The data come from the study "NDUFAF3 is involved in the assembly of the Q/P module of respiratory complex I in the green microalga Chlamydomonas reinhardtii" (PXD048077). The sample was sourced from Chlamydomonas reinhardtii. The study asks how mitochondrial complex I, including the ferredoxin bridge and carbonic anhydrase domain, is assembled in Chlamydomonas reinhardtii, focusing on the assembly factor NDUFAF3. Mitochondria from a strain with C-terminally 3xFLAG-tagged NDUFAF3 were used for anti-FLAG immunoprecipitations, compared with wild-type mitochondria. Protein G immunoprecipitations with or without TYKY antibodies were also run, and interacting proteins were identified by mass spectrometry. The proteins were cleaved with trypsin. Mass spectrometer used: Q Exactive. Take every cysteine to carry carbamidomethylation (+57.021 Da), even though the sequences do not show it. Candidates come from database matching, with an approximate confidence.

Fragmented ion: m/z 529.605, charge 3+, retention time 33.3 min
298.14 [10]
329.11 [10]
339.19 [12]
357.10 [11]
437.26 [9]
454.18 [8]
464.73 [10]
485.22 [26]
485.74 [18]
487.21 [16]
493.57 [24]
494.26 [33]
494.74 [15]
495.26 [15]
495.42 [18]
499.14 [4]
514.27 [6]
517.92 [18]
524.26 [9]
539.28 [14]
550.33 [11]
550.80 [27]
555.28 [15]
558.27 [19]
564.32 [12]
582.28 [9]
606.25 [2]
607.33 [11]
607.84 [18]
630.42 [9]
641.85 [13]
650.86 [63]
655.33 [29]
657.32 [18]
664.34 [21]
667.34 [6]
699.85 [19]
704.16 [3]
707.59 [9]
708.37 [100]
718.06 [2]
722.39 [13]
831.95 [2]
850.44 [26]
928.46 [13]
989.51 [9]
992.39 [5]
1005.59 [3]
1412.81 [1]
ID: GNDSLIHQGDLVYR
Chance of being right: 0.99
Monoisotopic mass: 1585.7849 Da; Share of listed intensity explained: 49%; Protein: ATP synthase subunit alpha (atpA, Q96550); Protein's organism: Chlamydomonas reinhardtii; Neutral mass: 1585.793 Da; Residues the ladder does not order: G1-N2, G9-D10, V12-R14
Interpreted peaks: 357.10 b4-NH3 | 437.26 y3 | 485.74 y8-NH3 2+ | 487.21 b5 | 494.26 y8 2+ | 550.33 y4 | 550.80 y9 2+ | 582.28 b6-H2O | 607.33 y10 2+ | 641.85 y11-H2O 2+ | 650.86 y11 2+ | 699.85 y12-NH3 2+ | 708.37 y12 2+ | 722.39 y6 | 850.44 y7